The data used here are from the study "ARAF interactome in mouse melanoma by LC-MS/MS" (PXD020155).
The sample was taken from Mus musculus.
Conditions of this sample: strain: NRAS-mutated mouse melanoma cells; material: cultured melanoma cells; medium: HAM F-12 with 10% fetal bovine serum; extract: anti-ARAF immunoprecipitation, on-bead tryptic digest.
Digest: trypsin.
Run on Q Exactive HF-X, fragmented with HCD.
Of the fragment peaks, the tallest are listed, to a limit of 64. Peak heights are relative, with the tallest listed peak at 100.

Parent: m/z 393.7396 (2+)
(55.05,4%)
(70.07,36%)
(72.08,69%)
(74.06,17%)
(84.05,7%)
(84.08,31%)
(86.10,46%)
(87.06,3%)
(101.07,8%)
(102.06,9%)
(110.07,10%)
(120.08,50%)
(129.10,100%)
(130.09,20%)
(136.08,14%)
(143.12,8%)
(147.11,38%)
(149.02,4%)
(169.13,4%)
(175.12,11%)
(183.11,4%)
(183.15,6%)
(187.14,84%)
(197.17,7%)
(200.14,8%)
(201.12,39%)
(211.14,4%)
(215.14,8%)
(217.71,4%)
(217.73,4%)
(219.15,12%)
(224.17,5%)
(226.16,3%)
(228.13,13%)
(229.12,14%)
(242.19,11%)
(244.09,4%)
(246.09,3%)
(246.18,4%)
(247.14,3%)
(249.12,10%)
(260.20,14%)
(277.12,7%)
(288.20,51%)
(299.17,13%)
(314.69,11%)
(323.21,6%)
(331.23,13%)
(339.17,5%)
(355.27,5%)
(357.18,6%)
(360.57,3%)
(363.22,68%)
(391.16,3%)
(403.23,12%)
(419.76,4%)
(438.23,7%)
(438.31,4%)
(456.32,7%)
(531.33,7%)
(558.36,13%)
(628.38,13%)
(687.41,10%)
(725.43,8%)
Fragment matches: 129.10 -> y1-H2O, 72.08 -> immonium V, 86.10 -> immonium L/I, 201.12 -> a2, 147.11 -> y1, 84.08 -> immonium K-NH3, 130.09 -> y1-NH3, 260.20 -> y2, 229.12 -> b2, 299.17 -> int. NLA, 331.23 -> y3, 558.36 -> y5, 242.19 -> y2-H2O, 687.41 -> y6, 102.06 -> immonium E, 438.23 -> b4-H2O, 84.05 -> immonium E-H2O, 357.18 -> int. ENL, 339.17 -> int. ENL-H2O, 87.06 -> immonium N
Shortlist:
1. VENLALK, 95%
Molecular formula: C35H63N9O11
Mass error: -0.1 ppm
Share of listed intensity explained: 46%
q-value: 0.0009
Source protein: Transcription initiation factor TFIID subunit 7 (Taf7, Q9R1C0)
Organism: Mus musculus
Order not shown by the fragments: N3-L4
Probable co-eluting peptide: TLKLPPKDLR [z=3] - 175.12 -> y1, 215.14 -> b2, 288.20 -> y2, 403.23 -> y3, 456.32 -> b4, 531.33 -> y4, 628.38 -> y5, 725.43 -> y6